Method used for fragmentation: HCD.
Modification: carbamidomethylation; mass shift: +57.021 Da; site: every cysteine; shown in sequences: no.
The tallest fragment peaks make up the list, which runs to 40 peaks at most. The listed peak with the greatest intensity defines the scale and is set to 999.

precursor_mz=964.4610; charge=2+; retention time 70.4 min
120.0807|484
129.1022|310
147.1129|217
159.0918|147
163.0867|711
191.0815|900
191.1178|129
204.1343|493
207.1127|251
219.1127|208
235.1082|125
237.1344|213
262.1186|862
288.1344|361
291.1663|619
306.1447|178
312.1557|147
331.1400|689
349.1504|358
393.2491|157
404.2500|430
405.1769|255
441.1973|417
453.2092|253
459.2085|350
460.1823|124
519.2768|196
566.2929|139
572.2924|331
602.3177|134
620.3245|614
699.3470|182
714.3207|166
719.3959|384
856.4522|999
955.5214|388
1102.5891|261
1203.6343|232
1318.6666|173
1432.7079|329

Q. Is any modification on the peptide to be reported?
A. Yes, it bears carbamylation on the N-terminus.

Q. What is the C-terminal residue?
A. Lysine, i.e. K.

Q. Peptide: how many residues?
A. It has 17 residues.

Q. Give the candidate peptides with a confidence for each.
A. [+43.0058]-FASFNDTFVHVTDLSGK
Reliability: almost certain

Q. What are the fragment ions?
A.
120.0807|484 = immonium F
129.1022|310 = y1-H2O
147.1129|217 = y1
159.0918|147 = n/a
163.0867|711 = a1
191.0815|900 = b1
191.1178|129 = n/a
204.1343|493 = y2
207.1127|251 = internal SF-CO
219.1127|208 = n/a
235.1082|125 = internal SF
237.1344|213 = internal VH
262.1186|862 = b2
288.1344|361 = internal ASF-H2O
291.1663|619 = y3
306.1447|178 = internal ASF
312.1557|147 = n/a
331.1400|689 = b3-H2O
349.1504|358 = b3
393.2491|157 = n/a
404.2500|430 = y4
405.1769|255 = n/a
441.1973|417 = n/a
453.2092|253 = internal HVTD
459.2085|350 = n/a
460.1823|124 = n/a
519.2768|196 = y5
566.2929|139 = n/a
572.2924|331 = n/a
602.3177|134 = y11 2+
620.3245|614 = y6
699.3470|182 = n/a
714.3207|166 = n/a
719.3959|384 = y7
856.4522|999 = y8
955.5214|388 = y9
1102.5891|261 = y10
1203.6343|232 = y11
1318.6666|173 = y12
1432.7079|329 = y13

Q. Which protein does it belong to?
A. Small ribosomal subunit protein uS11 (RPS14, P62263), residues 34 to 50.

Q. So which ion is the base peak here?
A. The identity of the m/z 856.4522 peak is y8: the last 8 residues (HVTDLSGK), charge 1+.

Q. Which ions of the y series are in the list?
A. y1, y2, y3, y4, y5, y6, y7, y8, y9, y10, y11, y12 and y13.

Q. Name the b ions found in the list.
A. b1, b2 and b3.